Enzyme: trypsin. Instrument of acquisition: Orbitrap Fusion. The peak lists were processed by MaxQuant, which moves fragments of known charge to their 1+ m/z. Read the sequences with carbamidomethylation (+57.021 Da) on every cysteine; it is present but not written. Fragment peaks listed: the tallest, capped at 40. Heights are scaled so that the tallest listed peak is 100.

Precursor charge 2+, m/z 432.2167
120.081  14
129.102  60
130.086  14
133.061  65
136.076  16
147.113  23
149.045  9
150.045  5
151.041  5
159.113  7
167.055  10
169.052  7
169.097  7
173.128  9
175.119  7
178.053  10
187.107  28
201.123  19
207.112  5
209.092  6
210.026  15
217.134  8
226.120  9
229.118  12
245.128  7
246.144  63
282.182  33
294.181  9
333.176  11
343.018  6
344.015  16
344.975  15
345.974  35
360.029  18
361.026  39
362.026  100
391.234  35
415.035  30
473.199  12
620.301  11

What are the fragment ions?
y1 +K 147.113, y2 +F 294.181, y3 +P 391.234, y5 +ND 620.301, b4 473.199, y1-H2O 129.102, y1-NH3 130.086, b2-H2O 226.120, immonium F 120.081

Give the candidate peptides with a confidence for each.
DKNDPFK (0.98)

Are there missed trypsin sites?
The sequence shows 1: after K2.